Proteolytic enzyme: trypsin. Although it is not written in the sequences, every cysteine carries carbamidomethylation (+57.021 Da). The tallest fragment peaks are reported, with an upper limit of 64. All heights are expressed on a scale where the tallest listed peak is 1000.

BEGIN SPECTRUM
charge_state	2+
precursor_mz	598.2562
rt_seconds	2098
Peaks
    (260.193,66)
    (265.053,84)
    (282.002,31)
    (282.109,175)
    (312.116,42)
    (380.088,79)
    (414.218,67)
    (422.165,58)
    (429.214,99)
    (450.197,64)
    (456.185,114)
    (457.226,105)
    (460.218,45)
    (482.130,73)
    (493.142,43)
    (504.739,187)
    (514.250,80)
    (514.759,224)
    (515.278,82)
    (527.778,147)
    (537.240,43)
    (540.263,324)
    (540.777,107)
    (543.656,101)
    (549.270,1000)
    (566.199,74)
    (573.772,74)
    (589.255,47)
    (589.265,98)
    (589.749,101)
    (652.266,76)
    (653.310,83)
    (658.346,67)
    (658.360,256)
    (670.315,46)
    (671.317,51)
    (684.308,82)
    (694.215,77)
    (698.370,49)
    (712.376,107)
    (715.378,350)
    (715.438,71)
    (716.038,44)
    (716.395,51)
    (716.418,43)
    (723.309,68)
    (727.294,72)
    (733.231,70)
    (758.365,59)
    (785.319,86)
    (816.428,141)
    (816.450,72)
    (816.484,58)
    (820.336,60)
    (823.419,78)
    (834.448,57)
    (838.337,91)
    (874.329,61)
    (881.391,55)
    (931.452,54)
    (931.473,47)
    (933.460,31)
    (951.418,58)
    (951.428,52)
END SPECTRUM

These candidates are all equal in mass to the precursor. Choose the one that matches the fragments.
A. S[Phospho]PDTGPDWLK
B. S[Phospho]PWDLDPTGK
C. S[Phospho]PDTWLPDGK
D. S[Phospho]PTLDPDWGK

A
b and y ion matches: 7 for A, 2 for B, 5 for C and 2 for D.

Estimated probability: 99%
Fragment assignments: y2+ at 260.193; b3-H3PO4+ at 282.109; b3+ at 380.088; y8-H2O++ at 457.226; y9++ at 514.759; b6-H3PO4+ at 537.240; precursor-H3PO4++ at 549.270; precursor-H2O++ at 589.255; precursor-NH3++ at 589.749; b7-H3PO4+ at 652.266; y5+ at 658.360; y6+ at 715.378; y7+ at 816.428; b8-H3PO4+ at 838.337; y8+ at 931.452; b9-H3PO4+ at 951.418